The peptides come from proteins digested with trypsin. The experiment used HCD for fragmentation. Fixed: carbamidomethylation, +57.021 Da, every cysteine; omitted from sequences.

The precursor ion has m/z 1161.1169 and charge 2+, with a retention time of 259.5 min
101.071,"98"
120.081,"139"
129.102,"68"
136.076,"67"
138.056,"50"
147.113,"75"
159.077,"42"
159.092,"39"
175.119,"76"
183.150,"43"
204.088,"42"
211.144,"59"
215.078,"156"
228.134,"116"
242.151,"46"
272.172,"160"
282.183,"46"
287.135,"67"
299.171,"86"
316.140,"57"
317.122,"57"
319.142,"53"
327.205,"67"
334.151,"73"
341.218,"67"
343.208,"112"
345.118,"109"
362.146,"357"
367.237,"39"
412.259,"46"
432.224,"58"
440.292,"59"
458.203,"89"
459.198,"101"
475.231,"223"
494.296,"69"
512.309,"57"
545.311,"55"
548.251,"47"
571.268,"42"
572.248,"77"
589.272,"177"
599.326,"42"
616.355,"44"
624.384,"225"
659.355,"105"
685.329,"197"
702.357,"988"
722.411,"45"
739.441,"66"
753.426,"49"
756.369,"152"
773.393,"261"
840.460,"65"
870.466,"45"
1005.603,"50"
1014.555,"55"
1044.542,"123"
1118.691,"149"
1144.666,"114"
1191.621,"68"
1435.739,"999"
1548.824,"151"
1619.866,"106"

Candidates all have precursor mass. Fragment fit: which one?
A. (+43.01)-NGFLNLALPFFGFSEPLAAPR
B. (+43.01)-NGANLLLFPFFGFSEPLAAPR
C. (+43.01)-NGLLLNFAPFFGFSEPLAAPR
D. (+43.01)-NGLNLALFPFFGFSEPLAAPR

Option A.

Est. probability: 0.99
Peak annotations: {"y13+": 1435.739, "b6+": 702.357, "b3+": 362.146, "b7+": 773.393, "y6+": 624.384, "b4+": 475.231, "b6-NH3+": 685.329, "b5+": 589.272, "y2+": 272.172, "b2+": 215.078, "b7-NH3+": 756.369, "y14+": 1548.824, "immonium F": 120.081, "y10+": 1044.542, "internal LN": 228.134, "y3+": 343.208, "b3-NH3+": 345.118, "y15+": 1619.866, "b4-NH3+": 458.203, "internal NLA": 299.171, "b5-NH3+": 572.248, "y1+": 175.119, "a3+": 334.151, "y11+": 1191.621, "internal LNL": 341.218, "y8+": 840.460, "internal LP": 211.144, "internal GFLN": 432.224, "y7+": 753.426, "internal LNLA": 412.259, "internal ALP": 282.183, "internal LP-CO": 183.150, "b5-H2O+": 571.268}